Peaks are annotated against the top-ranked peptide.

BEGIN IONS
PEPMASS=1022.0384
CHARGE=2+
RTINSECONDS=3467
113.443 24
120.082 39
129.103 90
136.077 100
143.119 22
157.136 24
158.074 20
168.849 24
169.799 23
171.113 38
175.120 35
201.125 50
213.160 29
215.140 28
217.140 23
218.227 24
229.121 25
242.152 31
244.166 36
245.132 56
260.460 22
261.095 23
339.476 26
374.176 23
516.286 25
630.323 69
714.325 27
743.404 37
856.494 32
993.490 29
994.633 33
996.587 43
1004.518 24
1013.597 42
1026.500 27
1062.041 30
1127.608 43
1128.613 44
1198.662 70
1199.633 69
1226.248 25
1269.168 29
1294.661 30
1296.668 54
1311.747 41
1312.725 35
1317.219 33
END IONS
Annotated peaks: {"244.166": "y2", "516.286": "y5", "630.323": "y6", "743.404": "y7", "856.494": "y8", "1127.608": "y11", "1198.662": "y12", "1311.747": "y13", "245.132": "b2", "374.176": "b3", "129.103": "y1-H2O", "714.325": "b7-H2O", "217.140": "a2", "1128.613": "y11 isotope"}
What it could be:
* MLETAGEIADGVLINASNPK (highly likely)
PTMs: none; Molecular formula: C87H147N23O31S; Monoisotopic mass: 2042.0354 Da; Precursor error: +13.1 ppm; Explained intensity: 36%; Bond coverage: 10 of 19; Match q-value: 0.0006; Neutral mass: 2042.062 Da; Residues whose order the peaks leave open: M1-L2, T4-E7, D10-V12, A16-N18, P19-K20

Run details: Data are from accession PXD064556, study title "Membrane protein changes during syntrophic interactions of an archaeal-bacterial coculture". The study covers Nitratidesulfovibrio vulgaris str. Hildenborough and Methanococcus maripaludis S2. The peptides come from proteins digested with trypsin. The peptide ions were fragmented by HCD; the mass spectrometer was Orbitrap Exploris 480.